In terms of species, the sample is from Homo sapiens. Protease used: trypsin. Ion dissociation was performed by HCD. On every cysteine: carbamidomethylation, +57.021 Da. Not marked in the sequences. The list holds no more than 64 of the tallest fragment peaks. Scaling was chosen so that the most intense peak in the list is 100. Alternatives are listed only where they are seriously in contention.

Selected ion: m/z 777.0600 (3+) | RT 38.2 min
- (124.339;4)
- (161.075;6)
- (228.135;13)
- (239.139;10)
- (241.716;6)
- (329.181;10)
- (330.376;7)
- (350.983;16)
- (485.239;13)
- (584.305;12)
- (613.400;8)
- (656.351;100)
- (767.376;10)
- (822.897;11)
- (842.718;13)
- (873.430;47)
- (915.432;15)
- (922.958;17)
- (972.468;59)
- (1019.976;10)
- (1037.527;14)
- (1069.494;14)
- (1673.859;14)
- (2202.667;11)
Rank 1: [Acetyl]-TLNNVTMRQGTVGMQPQQQR (fairly confident)
Formula: C94H161N33O32S2 | Calculated mass: 2328.1427 Da | Backbone bonds with an ion: 6 of 19 | Protein's organism: Homo sapiens | Neutral mass: 2328.158 Da | Residues the ladder does not order: T1-N4, M7-V12, M14-Q15, P16-R20
Peak identities:
- (124.339;4) unknown
- (161.075;6) unknown
- (228.135;13) internal LN
- (239.139;10) b2-H2O
- (241.716;6) unknown
- (329.181;10) unknown
- (330.376;7) unknown
- (350.983;16) unknown
- (485.239;13) b4
- (584.305;12) b5
- (613.400;8) unknown
- (656.351;100) y5
- (767.376;10) y6-NH3
- (822.897;11) y14++
- (842.718;13) unknown
- (873.430;47) y15++
- (915.432;15) y7
- (922.958;17) y16++
- (972.468;59) y8
- (1019.976;10) unknown
- (1037.527;14) unknown
- (1069.494;14) b19-NH3++
- (1673.859;14) unknown
- (2202.667;11) unknown